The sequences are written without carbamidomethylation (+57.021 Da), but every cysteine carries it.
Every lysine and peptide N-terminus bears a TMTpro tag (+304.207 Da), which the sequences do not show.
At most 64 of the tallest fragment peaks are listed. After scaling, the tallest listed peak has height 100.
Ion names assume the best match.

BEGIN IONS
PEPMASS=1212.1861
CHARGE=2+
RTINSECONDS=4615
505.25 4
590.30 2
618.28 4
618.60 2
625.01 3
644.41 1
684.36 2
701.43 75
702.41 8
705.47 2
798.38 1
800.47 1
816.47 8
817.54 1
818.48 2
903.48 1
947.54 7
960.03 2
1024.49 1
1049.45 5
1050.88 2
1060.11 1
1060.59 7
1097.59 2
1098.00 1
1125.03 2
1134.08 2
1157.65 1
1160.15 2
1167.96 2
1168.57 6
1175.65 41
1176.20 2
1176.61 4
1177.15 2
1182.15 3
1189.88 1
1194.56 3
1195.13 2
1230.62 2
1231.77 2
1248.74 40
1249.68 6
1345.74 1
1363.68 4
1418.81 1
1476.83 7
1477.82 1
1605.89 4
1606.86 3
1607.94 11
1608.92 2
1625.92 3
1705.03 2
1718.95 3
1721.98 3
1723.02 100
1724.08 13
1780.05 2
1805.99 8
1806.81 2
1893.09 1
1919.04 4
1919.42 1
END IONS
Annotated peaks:
505.25,b2
618.28,b3
625.01,y8^2
644.41,y5
701.43,y6
702.41,y6 iso1
705.47,b4
800.47,b5-18
816.47,y7
817.54,y7 iso1
818.48,b5
947.54,b6
1060.59,b7
1157.65,b8-18
1175.65,b8
1248.74,y8
1249.68,y8 iso1
1345.74,y9-18
1363.68,y9
1476.83,y10
1477.82,y10 iso1
1605.89,y11
1606.86,y11 iso1
1607.94,b9
1608.92,b9 iso1
1705.03,b10-18
1718.95,y12
1723.02,b10
1724.08,b10 iso1
1780.05,b11
1805.99,y13
1806.81,y13 iso1
1893.09,b12
1919.04,y14
Top candidate: AEISLELDKN[+0.9840]GLQVER
ID confidence: 0.98
Mods: deamidation on N10; Theoretical neutral mass: 2422.3564 Da; Precursor error: +0.5 ppm; Share of listed intensity explained: 85%; Bonds covered: 11 of 15; Protein match: Glutamine synthetase (KY5_2186, A0A291Q6Z0); Location: 192-207

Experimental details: This one is from Streptomyces formicae. Recorded for this sample: material: whole-cell biomass; medium: SFM agar; time: 5 days growth. The peptides result from digestion with trypsin. Mass spectrometer Orbitrap Eclipse, fragmentation CID. Fragment m/z values are accurate only to about 0.5.